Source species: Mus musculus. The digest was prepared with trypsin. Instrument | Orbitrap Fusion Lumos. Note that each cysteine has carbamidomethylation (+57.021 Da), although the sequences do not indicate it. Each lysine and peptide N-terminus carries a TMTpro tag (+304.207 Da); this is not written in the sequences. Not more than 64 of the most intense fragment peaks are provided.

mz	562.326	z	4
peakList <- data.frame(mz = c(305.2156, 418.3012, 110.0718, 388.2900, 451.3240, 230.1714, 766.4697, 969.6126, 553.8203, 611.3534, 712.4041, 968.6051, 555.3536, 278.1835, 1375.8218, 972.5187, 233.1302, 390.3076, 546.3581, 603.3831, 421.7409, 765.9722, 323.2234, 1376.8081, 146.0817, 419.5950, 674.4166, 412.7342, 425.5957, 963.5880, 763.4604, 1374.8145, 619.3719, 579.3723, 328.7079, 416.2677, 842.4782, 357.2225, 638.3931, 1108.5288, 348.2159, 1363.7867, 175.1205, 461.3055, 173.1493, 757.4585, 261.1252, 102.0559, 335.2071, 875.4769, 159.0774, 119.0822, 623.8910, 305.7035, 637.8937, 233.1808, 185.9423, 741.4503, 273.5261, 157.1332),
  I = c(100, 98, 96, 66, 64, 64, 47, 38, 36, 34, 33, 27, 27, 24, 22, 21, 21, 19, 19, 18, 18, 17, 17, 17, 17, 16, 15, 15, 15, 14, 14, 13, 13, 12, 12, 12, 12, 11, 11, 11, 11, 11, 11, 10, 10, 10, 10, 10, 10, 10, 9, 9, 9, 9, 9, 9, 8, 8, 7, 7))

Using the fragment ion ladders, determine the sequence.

Charge 4+ and m/z 562.326 put the neutral mass of the precursor at 2245.275 Da.

For the y series, read from the C-terminus and start from water plus a proton (19.018):
y1 451.3240: +432.3062 = K(+304.21)
y2 611.3534: +160.0294 = C(+57.02)
y3 712.4041: +101.0507 = T
y4 875.4769: +163.0728 = Y
y5 972.5187: +97.0418 = P
Beyond the last y ion, up to the whole peptide (MH+): 1273.76 = residues not identified by this step

For the b series, read from the N-terminus and start from a proton (1.007):
b1 418.3012: +417.2939 = L/I with the terminal +304.21
b2 555.3536: +137.0524 = H
b(n) 842.4782: +287.1246 = a gap that could be M + R, or T + W

b 842.4782 plus y 972.5187 differs from the neutral mass plus two protons by 432.29 = K(+304.21)

These singly charged ions give only part of the sequence: LH[gap 287.1246]KPYTCK. Mass does not tell L from I, so L stands for either.

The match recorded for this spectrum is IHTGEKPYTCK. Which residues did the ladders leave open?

287.1246 = TGE (calculated 287.112)
Peptide mass: 2245.271 Da (calculated).

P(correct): 95%
Assignments: 451.3240 y1; 611.3534 y2; 712.4041 y3; 875.4769 y4; 972.5187 y5; 418.3012 b1; 555.3536 b2; 278.1835 b2^2+; 328.7079 b3^2+; 357.2225 b4^2+; 842.4782 b5; 421.7409 b5^2+; 637.8937 b6^2+; 425.5957 b6^3+; 638.3931 b3-H2O; 348.2159 b4-H2O^2+; 412.7342 b5-H2O^2+; 390.3076 a1; 159.0774 internal TG; 233.1302 internal PY-CO; 261.1252 internal PY; 102.0559 E immonium; 110.0718 H immonium; 305.2156 intact tag